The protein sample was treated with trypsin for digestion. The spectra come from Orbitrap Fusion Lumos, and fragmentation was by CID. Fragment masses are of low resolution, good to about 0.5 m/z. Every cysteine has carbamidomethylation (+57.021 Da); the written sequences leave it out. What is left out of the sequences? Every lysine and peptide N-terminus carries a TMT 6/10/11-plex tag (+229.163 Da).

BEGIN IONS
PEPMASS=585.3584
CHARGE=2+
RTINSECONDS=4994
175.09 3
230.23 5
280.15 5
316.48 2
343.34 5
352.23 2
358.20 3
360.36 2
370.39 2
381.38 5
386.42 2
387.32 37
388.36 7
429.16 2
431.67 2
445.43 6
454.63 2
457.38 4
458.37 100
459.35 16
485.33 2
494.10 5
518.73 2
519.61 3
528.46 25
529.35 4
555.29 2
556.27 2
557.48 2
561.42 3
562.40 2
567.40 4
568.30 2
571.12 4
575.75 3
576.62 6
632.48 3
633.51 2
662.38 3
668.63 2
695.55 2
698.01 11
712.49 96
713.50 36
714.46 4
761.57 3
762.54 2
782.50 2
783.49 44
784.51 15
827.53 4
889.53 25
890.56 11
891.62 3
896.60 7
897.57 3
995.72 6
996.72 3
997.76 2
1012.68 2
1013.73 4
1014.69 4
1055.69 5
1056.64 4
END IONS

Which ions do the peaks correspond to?
175.09: y1 +R, 387.32: y3 +LV, 712.49: y6 +PLD, 827.53: y7 +D, 343.34: b1 +L, 458.37: b2 +D, 783.49: b5 +PLD, 896.60: b6 +L, 995.72: b7 +V, 370.39: y3-NH3, 485.33: y4-NH3, 388.36: y3 isotope, 459.35: b2 isotope, 713.50: y6 isotope, 784.51: b5 isotope, 897.57: b6 isotope, 996.72: b7 isotope

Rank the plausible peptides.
{"LDPLDLVR": "very high"}

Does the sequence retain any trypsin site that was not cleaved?
None present.

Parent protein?
Biotin synthase (bioB, Q31R68), residues 240 to 247.

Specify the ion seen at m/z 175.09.
At m/z 175.09: y1, corresponding to the last residue (R), charge 1+.